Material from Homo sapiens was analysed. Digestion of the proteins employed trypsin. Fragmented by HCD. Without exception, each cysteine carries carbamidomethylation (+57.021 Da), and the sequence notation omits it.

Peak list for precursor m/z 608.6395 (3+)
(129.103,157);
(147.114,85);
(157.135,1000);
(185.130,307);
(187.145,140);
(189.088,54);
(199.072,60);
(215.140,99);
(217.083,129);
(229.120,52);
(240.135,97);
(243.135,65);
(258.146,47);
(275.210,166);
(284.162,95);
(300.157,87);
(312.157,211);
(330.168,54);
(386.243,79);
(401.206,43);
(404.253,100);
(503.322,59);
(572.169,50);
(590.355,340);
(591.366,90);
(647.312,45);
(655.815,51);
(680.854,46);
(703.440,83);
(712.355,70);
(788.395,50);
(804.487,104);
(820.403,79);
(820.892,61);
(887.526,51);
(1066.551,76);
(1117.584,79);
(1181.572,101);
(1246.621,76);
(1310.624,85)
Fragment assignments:
129.103 y1-H2O
147.114 y1
157.135 a2
185.130 b2
187.145 internal TL-CO
189.088 internal DT-CO
199.072 internal DT-H2O
215.140 internal TL
217.083 internal DT
229.120 internal LD
240.135 internal EK-H2O
243.135 internal LE
258.146 internal EK
275.210 y2
300.157 b3
312.157 internal LDT-H2O
330.168 internal LDT
386.243 y3-H2O
401.206 b4
404.253 y3
503.322 y4
590.355 y5
655.815 y11++
703.440 y6
712.355 y12++
788.395 y14-CH4SO++
804.487 y7
820.403 y14++
887.526 y8-CH4SO
1066.551 y9
1117.584 y10-CH4SO
1181.572 y10
1246.621 y11-CH4SO
1310.624 y11
Plausible peptides: {"ALDTLEDDM[+15.9949]TISVEKK": "very high"}
PTMs: oxidation on M9
Chemical formula: C76H130N18O31S
Monoisotopic mass: 1822.8870 Da
Mass error: +5.3 ppm
Explained intensity: 92%
Bonds covered: 13 of 15
Measured neutral mass: 1822.897 Da
Order taken from the database: A1-L2, D8-M9